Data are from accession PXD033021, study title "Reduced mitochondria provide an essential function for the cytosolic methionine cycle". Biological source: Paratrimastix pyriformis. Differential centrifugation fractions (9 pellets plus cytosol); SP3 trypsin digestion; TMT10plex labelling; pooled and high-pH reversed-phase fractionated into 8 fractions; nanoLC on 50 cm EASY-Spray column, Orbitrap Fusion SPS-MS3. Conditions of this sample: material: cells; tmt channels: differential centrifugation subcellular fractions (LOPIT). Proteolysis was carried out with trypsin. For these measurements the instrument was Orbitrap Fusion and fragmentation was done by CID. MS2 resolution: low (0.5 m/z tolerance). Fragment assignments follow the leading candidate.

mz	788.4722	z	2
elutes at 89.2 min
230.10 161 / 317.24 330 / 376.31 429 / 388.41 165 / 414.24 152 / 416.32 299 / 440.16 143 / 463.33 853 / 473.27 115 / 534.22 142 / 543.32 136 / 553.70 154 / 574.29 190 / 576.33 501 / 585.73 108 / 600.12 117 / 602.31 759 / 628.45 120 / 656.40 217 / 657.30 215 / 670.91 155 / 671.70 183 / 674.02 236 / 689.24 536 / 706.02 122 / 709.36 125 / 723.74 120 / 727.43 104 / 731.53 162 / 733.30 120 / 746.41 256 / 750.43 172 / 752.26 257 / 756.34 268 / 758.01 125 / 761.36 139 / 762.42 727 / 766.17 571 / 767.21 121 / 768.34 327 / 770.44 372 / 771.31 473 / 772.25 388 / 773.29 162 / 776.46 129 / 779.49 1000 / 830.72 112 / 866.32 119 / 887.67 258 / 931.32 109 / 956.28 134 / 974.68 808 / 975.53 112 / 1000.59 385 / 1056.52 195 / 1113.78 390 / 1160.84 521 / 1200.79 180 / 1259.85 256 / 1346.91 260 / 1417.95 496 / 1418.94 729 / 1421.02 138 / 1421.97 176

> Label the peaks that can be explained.
317.24: b1
376.31: y1
388.41: a2
416.32: b2
463.33: y2
473.27: b3
574.29: a4
576.33: y3
602.31: b4
689.24: b5 or y4
779.49: prec-H2O++
887.67: y6
974.68: y7
975.53: y7 M+1
1000.59: b8
1113.78: b9
1160.84: y9
1200.79: b10
1259.85: y10

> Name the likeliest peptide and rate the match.
[+229.1629]-SVGESTPLISK[+229.1629]
Est. probability: 99%

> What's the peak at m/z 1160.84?
You are looking at y9 at m/z 1160.84, which corresponds to the last 9 residues (GESTPLISK), charge 1+.

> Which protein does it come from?
Hect e3 ubiquitin (PAPYR_3196, A0ABQ8UT78), residues 25 to 35.

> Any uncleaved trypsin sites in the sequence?
No site was missed.

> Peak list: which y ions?
y1, y2, y3, y6, y7, y9 and y10.